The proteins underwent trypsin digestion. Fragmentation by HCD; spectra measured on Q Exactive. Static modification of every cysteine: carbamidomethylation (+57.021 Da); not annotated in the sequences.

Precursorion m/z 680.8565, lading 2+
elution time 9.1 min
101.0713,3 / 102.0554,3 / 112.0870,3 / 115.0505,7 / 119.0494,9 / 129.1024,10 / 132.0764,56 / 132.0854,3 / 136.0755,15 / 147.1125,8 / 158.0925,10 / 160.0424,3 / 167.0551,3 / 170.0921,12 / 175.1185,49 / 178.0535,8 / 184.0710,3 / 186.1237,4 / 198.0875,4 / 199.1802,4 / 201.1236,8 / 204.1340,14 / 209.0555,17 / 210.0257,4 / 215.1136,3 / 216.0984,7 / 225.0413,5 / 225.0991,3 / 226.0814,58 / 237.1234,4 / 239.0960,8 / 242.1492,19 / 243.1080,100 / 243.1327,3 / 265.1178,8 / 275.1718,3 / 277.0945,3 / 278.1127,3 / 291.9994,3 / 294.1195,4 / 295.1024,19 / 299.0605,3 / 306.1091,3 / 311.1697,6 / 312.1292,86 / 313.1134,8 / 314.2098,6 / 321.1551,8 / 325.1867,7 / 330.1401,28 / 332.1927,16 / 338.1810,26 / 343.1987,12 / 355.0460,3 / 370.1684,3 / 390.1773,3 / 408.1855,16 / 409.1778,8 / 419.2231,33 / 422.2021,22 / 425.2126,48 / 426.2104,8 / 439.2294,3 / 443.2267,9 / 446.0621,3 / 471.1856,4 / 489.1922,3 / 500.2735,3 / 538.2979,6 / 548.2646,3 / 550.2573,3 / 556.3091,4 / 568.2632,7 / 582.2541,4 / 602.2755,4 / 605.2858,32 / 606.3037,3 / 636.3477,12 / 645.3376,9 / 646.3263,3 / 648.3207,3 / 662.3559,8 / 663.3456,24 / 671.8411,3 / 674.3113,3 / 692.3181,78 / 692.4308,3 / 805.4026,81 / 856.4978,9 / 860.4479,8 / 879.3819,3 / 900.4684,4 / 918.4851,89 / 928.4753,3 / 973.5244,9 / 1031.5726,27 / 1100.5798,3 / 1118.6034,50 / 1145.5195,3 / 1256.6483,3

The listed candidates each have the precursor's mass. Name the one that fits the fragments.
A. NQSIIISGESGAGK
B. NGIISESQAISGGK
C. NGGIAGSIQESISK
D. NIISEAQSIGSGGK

A, that is, NQSIIISGESGAGK. Counting the matched b and y ions gives 16 for A, 3 for B, 1 for C and 3 for D.

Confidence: high
Ion assignments:
m/z 101.0713: immonium Q
m/z 102.0554: immonium E
m/z 129.1024: y1-H2O
m/z 147.1125: y1
m/z 186.1237: y2-H2O
m/z 198.0875: QS-H2O internal
m/z 201.1236: SI internal
m/z 204.1340: y2
m/z 215.1136: a2
m/z 216.0984: QS internal
m/z 225.0991: b2-H2O
m/z 226.0814: b2-NH3
m/z 243.1080: b2
m/z 275.1718: y3
m/z 312.1292: b3-H2O
m/z 313.1134: b3-NH3
m/z 330.1401: b3
m/z 332.1927: y4
m/z 419.2231: y5
m/z 425.2126: b4-H2O
m/z 443.2267: b4
m/z 538.2979: b5-H2O
m/z 548.2646: y6
m/z 556.3091: b5
m/z 605.2858: y7
m/z 674.3113: y8-H2O
m/z 692.3181: y8
m/z 805.4026: y9
m/z 900.4684: y10-H2O
m/z 918.4851: y10
m/z 1031.5726: y11
m/z 1100.5798: y12-H2O
m/z 1118.6034: y12